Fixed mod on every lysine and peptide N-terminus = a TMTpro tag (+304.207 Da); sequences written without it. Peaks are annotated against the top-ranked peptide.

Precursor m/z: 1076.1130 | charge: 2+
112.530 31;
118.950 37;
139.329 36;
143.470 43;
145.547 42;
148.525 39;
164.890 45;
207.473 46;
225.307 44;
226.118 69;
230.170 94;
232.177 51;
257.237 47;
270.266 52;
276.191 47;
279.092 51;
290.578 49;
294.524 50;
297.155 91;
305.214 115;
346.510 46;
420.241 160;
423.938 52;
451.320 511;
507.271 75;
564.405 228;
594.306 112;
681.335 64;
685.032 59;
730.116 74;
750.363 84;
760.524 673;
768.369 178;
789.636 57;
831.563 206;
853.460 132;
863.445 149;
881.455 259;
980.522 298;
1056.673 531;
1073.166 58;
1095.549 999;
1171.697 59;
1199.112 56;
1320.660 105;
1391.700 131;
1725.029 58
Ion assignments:
m/z 451.32: y1 +K
m/z 564.41: y2 +I
m/z 760.52: y4 +PV
m/z 831.56: y5 +A
m/z 1056.67: y7 +PQ
m/z 1171.70: y8 +D
m/z 420.24: b1 +D
m/z 507.27: b2 +S
m/z 594.31: b3 +S
m/z 681.34: b4 +S
m/z 768.37: b5 +S
m/z 881.46: b6 +L
m/z 980.52: b7 +V
m/z 1095.55: b8 +D
m/z 1320.66: b10 +PQ
m/z 1391.70: b11 +A
m/z 750.36: b5-H2O
m/z 863.45: b6-H2O
m/z 853.46: a6
m/z 226.12: internal PQ
m/z 297.16: internal PQA
m/z 305.21: whole tag
Candidate: DSSSSLVDPQAPVIK (prob. 0.99)
Monoisotopic mass: 2150.2080 Da; Precursor mass error: +1.6 ppm; Cleavages seen: 12 of 14; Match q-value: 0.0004; From protein: FERM, ARHGEF and pleckstrin domain-containing protein 2 (Farp2, Q91VS8)

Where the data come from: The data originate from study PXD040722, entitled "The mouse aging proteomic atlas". The sample comes from Mus musculus. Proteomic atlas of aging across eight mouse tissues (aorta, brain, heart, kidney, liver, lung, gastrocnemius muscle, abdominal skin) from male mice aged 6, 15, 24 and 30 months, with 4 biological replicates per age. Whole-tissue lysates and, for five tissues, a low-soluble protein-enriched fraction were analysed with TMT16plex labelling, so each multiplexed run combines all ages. The proteins underwent trypsin digestion. Measurements were performed with Orbitrap Fusion Lumos as the instrument.